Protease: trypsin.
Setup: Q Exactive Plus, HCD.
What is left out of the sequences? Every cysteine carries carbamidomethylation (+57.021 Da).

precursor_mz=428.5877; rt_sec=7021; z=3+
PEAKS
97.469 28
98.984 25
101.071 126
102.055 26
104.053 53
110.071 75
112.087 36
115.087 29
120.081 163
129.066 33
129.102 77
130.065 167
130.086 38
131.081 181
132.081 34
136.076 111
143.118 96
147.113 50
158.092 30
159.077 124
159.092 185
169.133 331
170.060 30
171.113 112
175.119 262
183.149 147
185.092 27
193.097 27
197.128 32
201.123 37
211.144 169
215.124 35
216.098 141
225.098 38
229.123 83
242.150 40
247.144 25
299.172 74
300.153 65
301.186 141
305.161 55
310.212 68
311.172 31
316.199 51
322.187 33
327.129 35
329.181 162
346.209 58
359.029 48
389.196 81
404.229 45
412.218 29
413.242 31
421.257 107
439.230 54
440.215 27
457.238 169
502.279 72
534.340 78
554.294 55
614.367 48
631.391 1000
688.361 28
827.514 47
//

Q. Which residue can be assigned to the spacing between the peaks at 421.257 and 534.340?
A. It works out to 113.083, which fits leucine or isoleucine (L/I) (residue mass 113.084).

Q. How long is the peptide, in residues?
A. 12 amino acid residues.

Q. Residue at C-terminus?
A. R = arginine.

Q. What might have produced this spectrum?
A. SAGLQPVPIVFR [99%]

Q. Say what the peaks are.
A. imm Q (101.071), imm R-17 (112.087), imm F (120.081), int AG (129.066), a2 (131.081), int GL-28 (143.118), y1-17 (158.092), b2 (159.077), int PV-28 (169.133), int GL (171.113), y1 (175.119), int PI-28 (183.149), int PV (197.128), int PI (211.144), b3 (216.098), int LQ (242.150), int VF (247.144), int GLQ (299.172), a4 (301.186), y2-17 (305.161), int VPI (310.212), b4-18 (311.172), y5^2+ (316.199), y2 (322.187), b4 (329.181), y3-17 (404.229), y3 (421.257), b5-18 (439.230), b5-17 (440.215), b5 (457.238), y4 (534.340), b6 (554.294), y5-17 (614.367), y5 (631.391), y7 (827.514)

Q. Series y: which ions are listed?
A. y1, y2, y3, y4, y5 and y7.

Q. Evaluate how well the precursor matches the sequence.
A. With a calculated m/z of 428.5872, the error comes to +1.2 ppm.

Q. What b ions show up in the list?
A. b2, b3, b4, b5 and b6.